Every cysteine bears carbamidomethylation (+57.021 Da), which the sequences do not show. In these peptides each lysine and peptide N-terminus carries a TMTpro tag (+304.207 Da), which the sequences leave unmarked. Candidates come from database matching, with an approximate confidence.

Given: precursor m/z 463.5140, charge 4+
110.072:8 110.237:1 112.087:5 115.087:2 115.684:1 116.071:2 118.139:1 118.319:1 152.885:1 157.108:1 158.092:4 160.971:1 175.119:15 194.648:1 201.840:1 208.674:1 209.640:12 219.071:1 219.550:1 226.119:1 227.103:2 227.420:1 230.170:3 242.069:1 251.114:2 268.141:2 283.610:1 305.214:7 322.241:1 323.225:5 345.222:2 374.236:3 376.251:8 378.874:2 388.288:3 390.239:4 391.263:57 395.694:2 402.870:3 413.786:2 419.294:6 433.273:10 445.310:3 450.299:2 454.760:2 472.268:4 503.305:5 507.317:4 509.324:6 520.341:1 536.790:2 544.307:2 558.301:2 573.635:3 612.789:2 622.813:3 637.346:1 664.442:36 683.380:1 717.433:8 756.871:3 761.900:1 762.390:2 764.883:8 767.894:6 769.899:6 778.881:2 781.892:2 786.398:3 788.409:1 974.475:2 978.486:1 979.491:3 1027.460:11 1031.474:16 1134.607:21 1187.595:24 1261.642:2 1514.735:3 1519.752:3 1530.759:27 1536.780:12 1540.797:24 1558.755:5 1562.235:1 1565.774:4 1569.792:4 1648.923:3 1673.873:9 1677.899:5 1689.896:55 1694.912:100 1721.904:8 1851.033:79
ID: QQRPEEDGKR - 99%
Elemental formula: C65[13C]14H133N21[15N]4O25
Calculated mass: 1850.0256 Da
Explained intensity: 31%
Bond coverage: 7 of 9
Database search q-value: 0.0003
Source protein: Signal recognition particle subunit SRP68 (SRP68, A0A9F2R447)
Protein's organism: Python bivittatus
Observed mass: 1850.027 Da
Stretches of unproven order: Q2-R3, P4-E5
Peak assignments: 112.087 (imm. R-17), 157.108 (y1-18), 158.092 (y1-17), 175.119 (y1), 305.214 (cleaved tag), 378.874 (y7^3), 390.239 (y4^2), 433.273 (b1), 454.760 (y5^2), 472.268 (b5^2), 536.790 (b6^2), 544.307 (b2-17), 622.813 (b8^2), 637.346 (y8-17^2), 664.442 (y3), 717.433 (b3), 1134.607 (y7), 1187.595 (b7), 1851.033 (p)

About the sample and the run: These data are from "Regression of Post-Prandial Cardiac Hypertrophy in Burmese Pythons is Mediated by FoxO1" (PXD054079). Sample source (organism): Python bivittatus. Sample conditions: material: heart ventricle tissue; mixed: pooled feeding timepoints (TMT multiplex). Digested with trypsin. Mass spectrometer: Q Exactive HF-X. The software merged each recognised isotope cluster into one peak at charge 1.